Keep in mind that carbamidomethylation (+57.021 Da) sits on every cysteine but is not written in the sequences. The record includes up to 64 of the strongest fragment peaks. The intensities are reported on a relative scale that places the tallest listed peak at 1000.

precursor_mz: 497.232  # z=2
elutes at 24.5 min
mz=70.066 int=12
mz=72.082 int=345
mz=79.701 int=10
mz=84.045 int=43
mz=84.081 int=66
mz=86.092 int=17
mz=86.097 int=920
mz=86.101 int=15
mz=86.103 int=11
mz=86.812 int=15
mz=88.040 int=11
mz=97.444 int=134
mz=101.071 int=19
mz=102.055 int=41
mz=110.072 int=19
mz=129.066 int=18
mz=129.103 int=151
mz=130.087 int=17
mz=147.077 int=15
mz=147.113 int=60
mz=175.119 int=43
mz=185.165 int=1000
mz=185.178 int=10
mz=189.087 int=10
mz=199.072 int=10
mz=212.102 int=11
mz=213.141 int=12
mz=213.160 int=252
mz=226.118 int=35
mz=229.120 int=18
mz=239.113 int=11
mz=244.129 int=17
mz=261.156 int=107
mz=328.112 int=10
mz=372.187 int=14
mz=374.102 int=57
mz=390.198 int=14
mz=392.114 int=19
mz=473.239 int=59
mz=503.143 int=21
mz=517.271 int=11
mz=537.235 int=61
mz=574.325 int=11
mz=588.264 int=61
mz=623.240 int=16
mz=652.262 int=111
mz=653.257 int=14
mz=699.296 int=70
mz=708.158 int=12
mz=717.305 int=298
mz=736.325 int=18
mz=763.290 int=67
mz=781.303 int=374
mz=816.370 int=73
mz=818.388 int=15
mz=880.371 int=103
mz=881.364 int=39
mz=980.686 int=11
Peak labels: a2 (185.165), imm. L/I (86.097), y6 (781.303), imm. V (72.082), y6-64 (717.305), b2 (213.160), y1-18 (129.103), y5 (652.262), y2 (261.156), y7 (880.371), y7-64 (816.370), y6-18 (763.290), imm. K-17 (84.081), y5-64 (588.264), y4 (537.235), y1 (147.113), y4-64 (473.239), int EDM[Oxidation]-18 (374.102), imm. E-18 (84.045), imm. E (102.055), int EDM[Oxidation] (392.114), int VE (229.120), y1-17 (130.087), y2-17 (244.129), y3-18 (372.187), y3 (390.198), imm. D (88.040)
Match: LVEDM[Oxidation]ENK, 99%
Chemical formula: C40H68N10O17S
Calculated monoisotopic mass: 992.4485 Da
Backbone bonds with an ion: 7 of 7
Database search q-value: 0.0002
Precursor neutral mass: 992.449 Da
Stretches of unproven order: none

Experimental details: The sample was obtained from Mus musculus. The sample: material: whole brain lysate immunoprecipitate; treatment: anti-Gαo IP, GTPγS; dose: 100 µM nucleotide; extract: gel plug in-gel tryptic digest. The protease here was trypsin. For these measurements the instrument was Q Exactive Plus and fragmentation was done by HCD.